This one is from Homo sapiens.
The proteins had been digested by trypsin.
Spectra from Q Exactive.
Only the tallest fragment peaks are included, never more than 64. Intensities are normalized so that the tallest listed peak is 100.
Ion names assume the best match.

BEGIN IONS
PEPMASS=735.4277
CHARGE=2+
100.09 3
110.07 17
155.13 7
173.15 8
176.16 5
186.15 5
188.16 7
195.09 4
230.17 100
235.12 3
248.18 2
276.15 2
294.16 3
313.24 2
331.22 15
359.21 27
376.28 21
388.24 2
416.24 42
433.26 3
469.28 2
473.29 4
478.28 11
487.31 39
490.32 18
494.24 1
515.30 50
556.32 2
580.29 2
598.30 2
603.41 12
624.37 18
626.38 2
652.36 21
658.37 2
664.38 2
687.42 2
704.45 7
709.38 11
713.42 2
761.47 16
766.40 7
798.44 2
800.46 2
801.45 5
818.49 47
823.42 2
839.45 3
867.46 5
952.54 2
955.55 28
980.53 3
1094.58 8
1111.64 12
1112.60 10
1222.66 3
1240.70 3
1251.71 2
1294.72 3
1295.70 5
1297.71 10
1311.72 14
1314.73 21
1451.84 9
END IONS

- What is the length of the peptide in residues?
  10 residues.

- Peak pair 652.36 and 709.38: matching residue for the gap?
  The gap is 57.02, which matches glycine (G), residue mass 57.02.

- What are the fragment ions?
  y1 +K[TMT6plex] at 376.28; y2 +N at 490.32; y3 +L at 603.41; y4 +T at 704.45; y5 +G at 761.47; y6 +G at 818.49; y7 +H at 955.55; y7^2 at 478.28; y9 +GV at 1111.64; y9^2 at 556.32; b1 +[TMT6plex]-E at 359.21; b2 +G at 416.24; b3 +V at 515.30; b4 +H at 652.36; b5 +G at 709.38; b6 +G at 766.40; b7 +T at 867.46; b8 +L at 980.53; b9 +N at 1094.58; y2-NH3 at 473.29; y4-NH3 at 687.42; y7-H2O^2 at 469.28; a1 at 331.22; a2 at 388.24; a3 at 487.31; a4 at 624.37; a7 at 839.45; a8 at 952.54; internal HG at 195.09; internal GVH at 294.16; Imm-H at 110.07; tag ion at 230.17

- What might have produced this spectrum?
  * [TMT6plex]-EGVHGGTLNK[TMT6plex] (confident)

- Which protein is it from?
  Isoform IIb of Profilin-2 (PFN2, P35080-2), residues 117 to 126.

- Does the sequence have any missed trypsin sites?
  No site was missed.